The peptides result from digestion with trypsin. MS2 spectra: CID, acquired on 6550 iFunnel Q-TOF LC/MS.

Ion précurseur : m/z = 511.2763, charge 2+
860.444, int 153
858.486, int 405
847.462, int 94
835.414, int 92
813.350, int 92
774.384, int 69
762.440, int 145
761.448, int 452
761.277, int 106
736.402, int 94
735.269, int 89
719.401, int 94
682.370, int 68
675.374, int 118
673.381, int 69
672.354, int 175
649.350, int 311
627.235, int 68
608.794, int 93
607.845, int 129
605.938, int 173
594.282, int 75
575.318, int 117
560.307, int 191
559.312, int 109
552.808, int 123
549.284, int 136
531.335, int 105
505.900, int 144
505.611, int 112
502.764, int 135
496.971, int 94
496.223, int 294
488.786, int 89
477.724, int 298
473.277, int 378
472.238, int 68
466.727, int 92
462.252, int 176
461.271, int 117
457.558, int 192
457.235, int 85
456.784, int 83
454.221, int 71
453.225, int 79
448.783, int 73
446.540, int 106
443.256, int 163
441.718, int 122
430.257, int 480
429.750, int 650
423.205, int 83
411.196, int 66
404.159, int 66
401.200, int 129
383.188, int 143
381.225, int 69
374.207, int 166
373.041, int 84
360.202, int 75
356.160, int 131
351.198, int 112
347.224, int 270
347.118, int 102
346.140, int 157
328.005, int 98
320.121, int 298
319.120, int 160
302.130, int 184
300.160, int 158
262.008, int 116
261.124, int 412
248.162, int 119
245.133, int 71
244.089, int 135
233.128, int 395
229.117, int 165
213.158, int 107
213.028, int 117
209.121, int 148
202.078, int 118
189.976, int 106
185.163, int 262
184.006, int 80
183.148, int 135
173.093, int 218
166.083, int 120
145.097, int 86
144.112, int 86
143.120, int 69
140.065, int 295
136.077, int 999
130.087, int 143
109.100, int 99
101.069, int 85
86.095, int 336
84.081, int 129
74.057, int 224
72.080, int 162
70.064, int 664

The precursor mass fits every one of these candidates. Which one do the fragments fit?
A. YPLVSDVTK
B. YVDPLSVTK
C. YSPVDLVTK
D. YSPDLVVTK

It's A: YPLVSDVTK. Matched fragment ions of the b and y series: 12 for A, 4 for B, 4 for C and 4 for D.

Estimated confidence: fairly high, 90%
Assignments:
70.064,P immonium
72.080,V immonium
84.081,K-NH3 immonium
86.095,L/I immonium
130.087,y1-NH3
136.077,Y immonium
233.128,a2
248.162,y2
261.124,b2
347.224,y3
374.207,b3
381.225,y7++
401.200,internal-VSDV
429.750,y8++
462.252,y4
473.277,b4
502.764,precursor-NH3++
549.284,y5
560.307,b5
761.448,y7
858.486,y8